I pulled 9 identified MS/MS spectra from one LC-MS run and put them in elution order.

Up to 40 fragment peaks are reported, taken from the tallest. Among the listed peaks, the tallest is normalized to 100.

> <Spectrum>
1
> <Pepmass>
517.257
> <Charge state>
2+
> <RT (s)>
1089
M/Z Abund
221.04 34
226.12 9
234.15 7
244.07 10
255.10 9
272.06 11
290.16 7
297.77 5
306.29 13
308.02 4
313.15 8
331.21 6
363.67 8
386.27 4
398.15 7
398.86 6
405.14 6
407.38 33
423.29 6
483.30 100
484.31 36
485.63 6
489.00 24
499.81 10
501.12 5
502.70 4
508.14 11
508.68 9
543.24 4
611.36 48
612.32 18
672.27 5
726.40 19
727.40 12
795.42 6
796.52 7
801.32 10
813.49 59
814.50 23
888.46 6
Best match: GYSDKPNPR
Estimated probability: 0.99
Intensity explained: 80%; Cleavages seen: 7 of 8
Assignments:
b2: 221.04
y2-NH3: 255.10
y2: 272.06
b3-H2O: 290.16
y5++: 306.29
b3: 308.02
y6++: 363.67
y3: 386.27
b4-H2O: 405.14
y7++: 407.38
b4: 423.29
y4: 483.30
y4 M+1: 484.31
y8++: 489.00
precursor-H2O++: 508.14
y5: 611.36
y5 M+1: 612.32
y6: 726.40
y6 M+1: 727.40
y7-H2O: 795.42
y7: 813.49
y7 M+1: 814.50

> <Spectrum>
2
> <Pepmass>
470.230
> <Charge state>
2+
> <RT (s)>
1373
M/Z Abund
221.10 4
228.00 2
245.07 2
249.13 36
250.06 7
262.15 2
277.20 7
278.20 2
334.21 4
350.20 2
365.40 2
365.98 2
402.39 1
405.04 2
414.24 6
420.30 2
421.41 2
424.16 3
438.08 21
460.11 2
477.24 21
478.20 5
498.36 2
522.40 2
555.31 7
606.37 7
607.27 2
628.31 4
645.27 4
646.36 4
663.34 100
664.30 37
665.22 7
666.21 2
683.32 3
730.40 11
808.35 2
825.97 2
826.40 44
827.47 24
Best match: IYGEGGTSR
Estimated probability: 0.99
Intensity explained: 74%; Cleavages seen: 5 of 8
Assignments:
y2-NH3: 245.07
a2: 249.13
y2: 262.15
b2: 277.20
b3: 334.21
y5: 477.24
y5 M+1: 478.20
y6: 606.37
y6 M+1: 607.27
y7-H2O: 645.27
y7: 663.34
y7 M+1: 664.30
y8: 826.40
y8 M+1: 827.47

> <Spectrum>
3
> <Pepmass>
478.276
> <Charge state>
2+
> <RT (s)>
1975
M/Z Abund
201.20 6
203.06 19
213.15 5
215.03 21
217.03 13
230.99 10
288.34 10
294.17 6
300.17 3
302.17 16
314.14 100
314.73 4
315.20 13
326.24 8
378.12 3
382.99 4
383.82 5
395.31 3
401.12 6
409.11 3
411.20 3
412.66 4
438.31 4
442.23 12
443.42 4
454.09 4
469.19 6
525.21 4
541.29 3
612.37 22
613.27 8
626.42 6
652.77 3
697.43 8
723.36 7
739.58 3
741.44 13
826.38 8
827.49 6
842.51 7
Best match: ITEAVKPPT
Estimated probability: 0.99
Intensity explained: 56%; Cleavages seen: 7 of 8
Assignments:
b2: 215.03
y2: 217.03
y3: 314.14
b3-H2O: 326.24
y4: 442.23
y4 M+1: 443.42
y5: 541.29
y6: 612.37
y6 M+1: 613.27
y7-H2O: 723.36
b7: 739.58
y7: 741.44
y8: 842.51

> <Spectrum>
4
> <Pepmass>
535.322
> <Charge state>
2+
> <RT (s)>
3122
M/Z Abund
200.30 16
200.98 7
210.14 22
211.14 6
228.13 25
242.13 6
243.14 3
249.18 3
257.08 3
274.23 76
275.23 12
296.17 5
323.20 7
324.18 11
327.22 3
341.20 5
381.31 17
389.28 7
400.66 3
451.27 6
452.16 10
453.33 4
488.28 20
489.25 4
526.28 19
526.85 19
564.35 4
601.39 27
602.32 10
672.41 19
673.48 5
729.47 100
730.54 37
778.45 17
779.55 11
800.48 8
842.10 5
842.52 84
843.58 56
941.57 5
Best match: QVIGAIVDVR
Estimated probability: 0.99
Intensity explained: 83%; Cleavages seen: 8 of 9
Assignments:
b2-H2O: 210.14
b2: 228.13
y2-NH3: 257.08
y2: 274.23
b3-H2O: 323.20
b3-NH3: 324.18
b3: 341.20
b4-NH3: 381.31
y3: 389.28
b5-H2O: 451.27
y4: 488.28
y4 M+1: 489.25
precursor-H2O++: 526.28
b6-H2O: 564.35
y5: 601.39
y5 M+1: 602.32
y6: 672.41
y6 M+1: 673.48
y7: 729.47
y7 M+1: 730.54
b8-H2O: 778.45
y8: 842.52
y8 M+1: 843.58
y9: 941.57

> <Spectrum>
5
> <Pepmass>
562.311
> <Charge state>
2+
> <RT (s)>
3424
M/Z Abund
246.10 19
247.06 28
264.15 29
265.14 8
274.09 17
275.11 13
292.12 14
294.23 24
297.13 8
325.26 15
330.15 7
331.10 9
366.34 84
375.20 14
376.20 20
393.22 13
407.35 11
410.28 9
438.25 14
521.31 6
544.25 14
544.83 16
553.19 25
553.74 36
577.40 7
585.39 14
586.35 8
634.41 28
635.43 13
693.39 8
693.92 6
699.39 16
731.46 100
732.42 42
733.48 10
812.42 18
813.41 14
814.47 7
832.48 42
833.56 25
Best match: QYTPGGLLFK
Estimated probability: 0.99
Intensity explained: 68%; Cleavages seen: 6 of 9
Assignments:
a2: 264.15
b2-H2O: 274.09
b2: 292.12
y2: 294.23
y7++: 366.34
b3-H2O: 375.20
b3-NH3: 376.20
b3: 393.22
y3: 407.35
precursor-H2O++: 553.74
y5: 577.40
y6: 634.41
y6 M+1: 635.43
b7-H2O: 699.39
y7: 731.46
y7 M+1: 732.42
b8-H2O: 812.42
y8: 832.48
y8 M+1: 833.56

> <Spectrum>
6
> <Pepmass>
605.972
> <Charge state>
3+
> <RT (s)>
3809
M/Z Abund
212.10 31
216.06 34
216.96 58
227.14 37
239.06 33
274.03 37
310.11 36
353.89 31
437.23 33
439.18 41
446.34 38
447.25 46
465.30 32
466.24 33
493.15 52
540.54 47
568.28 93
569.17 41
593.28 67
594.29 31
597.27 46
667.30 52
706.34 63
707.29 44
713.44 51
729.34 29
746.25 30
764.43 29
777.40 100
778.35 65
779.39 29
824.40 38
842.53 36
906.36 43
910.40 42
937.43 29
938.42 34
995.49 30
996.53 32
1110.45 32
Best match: PVIEEVNEEALM(+15.99)DAIK
Estimated probability: 0.99
Intensity explained: 45%; Cleavages seen: 9 of 15
Assignments:
b3: 310.11
b4: 439.18
y4: 446.34
b5: 568.28
b5 M+1: 569.17
y5: 593.28
y5 M+1: 594.29
b6: 667.30
y6: 706.34
b7-NH3: 764.43
y7: 777.40
y7 M+1: 778.35
y8: 906.36
b8: 910.40
b10: 1110.45

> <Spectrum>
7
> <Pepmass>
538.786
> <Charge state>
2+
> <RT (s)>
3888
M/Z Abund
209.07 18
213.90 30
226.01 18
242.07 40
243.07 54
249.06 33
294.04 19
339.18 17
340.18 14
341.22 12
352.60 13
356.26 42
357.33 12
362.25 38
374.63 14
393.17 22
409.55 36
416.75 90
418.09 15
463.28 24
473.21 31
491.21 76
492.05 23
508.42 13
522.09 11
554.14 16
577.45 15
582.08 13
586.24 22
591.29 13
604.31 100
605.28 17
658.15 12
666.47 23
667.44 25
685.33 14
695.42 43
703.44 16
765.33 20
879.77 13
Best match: TM(+15.99)LEIVNQL
Estimated probability: 0.99
Intensity explained: 48%; Cleavages seen: 5 of 8
Assignments:
y2-H2O: 242.07
y2-NH3: 243.07
b2: 249.06
y3-H2O: 356.26
y3-H2O M+1: 357.33
b3: 362.25
y4: 473.21
b4: 491.21
b4 M+1: 492.05
y5 or b5-H2O: 586.24
b5: 604.31
b5 M+1: 605.28
b6-H2O: 685.33
b6: 703.44

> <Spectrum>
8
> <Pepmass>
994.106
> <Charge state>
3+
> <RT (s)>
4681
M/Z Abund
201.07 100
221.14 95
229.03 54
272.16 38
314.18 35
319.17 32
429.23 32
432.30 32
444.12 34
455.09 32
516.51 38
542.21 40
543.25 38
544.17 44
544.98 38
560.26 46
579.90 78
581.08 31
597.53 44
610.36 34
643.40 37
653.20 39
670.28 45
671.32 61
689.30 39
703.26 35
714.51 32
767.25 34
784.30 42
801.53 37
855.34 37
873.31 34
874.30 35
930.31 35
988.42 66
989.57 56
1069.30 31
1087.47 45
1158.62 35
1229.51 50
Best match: EVEDSELADVAAVSAGNNDEIGNM(+15.99)IAEAM
Estimated probability: 0.90
Intensity explained: 35%; Cleavages seen: 8 of 28
Assignments:
a2: 201.07
y2: 221.14
b2: 229.03
b5-H2O: 542.21
b5: 560.26
b6: 689.30
b7-H2O: 784.30
b8-H2O: 855.34
b8: 873.31
b10: 1087.47
b11: 1158.62
b12: 1229.51

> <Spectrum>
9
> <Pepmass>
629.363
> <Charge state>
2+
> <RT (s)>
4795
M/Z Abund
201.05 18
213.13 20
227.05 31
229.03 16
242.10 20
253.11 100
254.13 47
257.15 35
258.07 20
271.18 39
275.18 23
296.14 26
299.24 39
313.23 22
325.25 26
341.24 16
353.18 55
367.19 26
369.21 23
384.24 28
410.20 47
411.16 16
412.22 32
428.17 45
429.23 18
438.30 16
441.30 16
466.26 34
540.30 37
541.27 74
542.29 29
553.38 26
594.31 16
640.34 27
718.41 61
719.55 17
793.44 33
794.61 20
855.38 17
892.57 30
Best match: AGAVLQPGVVLSF
Estimated probability: 0.99
Intensity explained: 35%; Cleavages seen: 6 of 12
Assignments:
y2: 253.11
a4: 271.18
b4: 299.24
a5: 384.24
b5: 412.22
b6: 540.30
y7: 718.41
y7 M+1: 719.55
b9: 793.44
b9 M+1: 794.61
b10: 892.57

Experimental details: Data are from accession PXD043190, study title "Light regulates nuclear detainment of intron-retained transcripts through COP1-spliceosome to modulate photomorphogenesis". This sample is of Arabidopsis thaliana origin. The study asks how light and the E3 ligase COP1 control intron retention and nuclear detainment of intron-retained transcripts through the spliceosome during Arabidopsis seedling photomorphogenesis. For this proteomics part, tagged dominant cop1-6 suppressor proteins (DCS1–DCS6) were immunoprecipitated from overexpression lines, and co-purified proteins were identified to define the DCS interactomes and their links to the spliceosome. Immunoprecipitation of tagged DCS proteins, on-bead Lys-C/trypsin digestion, StageTip cleanup; Easy-nLC 1200 with a 35 cm C18 column, 75 min gradient; Orbitrap Eclipse DDA with HCD fragmentation and ion-trap MS2. Enzyme: trypsin. These are HCD spectra. Fragment m/z values are accurate only to about 0.5.